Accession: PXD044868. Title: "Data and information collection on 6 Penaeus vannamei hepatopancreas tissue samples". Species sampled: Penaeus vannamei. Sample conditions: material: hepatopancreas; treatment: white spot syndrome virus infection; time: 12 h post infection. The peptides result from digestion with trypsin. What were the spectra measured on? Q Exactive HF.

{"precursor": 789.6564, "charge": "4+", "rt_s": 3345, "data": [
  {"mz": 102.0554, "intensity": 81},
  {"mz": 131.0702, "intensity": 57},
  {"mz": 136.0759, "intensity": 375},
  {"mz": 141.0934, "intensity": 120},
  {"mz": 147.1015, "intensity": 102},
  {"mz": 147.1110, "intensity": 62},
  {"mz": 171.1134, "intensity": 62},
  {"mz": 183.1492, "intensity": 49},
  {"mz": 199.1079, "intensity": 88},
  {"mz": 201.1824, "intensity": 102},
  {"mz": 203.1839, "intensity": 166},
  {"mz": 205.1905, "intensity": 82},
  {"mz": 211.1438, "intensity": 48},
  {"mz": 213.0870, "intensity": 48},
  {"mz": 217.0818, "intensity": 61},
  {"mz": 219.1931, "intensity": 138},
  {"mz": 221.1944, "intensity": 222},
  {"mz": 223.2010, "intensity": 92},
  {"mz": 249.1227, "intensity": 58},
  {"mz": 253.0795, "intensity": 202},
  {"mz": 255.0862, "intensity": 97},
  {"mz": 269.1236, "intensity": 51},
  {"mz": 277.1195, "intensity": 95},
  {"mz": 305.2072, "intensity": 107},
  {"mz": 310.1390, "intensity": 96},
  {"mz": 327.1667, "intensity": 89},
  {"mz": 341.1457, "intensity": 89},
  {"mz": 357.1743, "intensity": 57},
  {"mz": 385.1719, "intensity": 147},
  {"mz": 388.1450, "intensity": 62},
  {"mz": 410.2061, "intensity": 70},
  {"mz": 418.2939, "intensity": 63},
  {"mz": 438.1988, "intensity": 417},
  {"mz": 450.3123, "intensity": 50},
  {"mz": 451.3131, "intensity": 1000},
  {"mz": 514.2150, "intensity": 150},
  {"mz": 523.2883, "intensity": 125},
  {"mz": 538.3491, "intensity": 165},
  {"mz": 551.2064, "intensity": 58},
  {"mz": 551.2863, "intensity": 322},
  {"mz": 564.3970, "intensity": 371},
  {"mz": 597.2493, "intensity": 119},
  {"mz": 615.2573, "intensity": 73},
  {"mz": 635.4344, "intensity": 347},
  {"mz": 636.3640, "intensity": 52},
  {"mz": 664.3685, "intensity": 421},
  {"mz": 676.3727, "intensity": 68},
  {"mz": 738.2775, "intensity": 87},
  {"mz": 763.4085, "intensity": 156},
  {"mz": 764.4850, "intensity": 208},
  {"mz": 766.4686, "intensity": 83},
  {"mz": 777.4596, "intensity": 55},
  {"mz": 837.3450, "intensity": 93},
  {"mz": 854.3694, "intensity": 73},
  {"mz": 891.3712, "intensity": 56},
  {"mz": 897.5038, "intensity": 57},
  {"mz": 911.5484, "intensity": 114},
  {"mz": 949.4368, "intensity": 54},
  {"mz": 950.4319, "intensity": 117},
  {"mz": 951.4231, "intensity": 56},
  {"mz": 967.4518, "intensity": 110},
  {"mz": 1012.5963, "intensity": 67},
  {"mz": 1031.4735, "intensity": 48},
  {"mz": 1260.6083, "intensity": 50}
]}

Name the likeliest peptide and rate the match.
DTGNYGFVLPPDQIIPTGEETFEALK[+304.2054] (confidence 0.99)

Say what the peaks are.
451.3131 -> y1, 564.3970 -> y2, 635.4344 -> y3, 764.4850 -> y4, 911.5484 -> y5, 1012.5963 -> y6, 664.3685 -> y9^2, 763.4085 -> y11^2, 217.0818 -> b2, 388.1450 -> b4, 551.2064 -> b5, 854.3694 -> b8, 967.4518 -> b9, 738.2775 -> b7-NH3, 837.3450 -> b8-NH3, 949.4368 -> b9-H2O, 950.4319 -> b9-NH3, 171.1134 -> int. PT-CO, 183.1492 -> int. LP-CO, 199.1079 -> int. PT, 211.1438 -> int. LP, 213.0870 -> int. PD, 249.1227 -> int. TF, 277.1195 -> int. FE, 310.1390 -> int. PPD, 341.1457 -> int. PDQ, 357.1743 -> int. DQI, 385.1719 -> int. PTGE, 438.1988 -> int. PPDQ, 514.2150 -> int. PTGEE, 615.2573 -> int. PTGEET, 102.0554 -> imm. E, 136.0759 -> imm. Y

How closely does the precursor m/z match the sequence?
From the calculated m/z, 789.6577, an error of -1.7 ppm follows.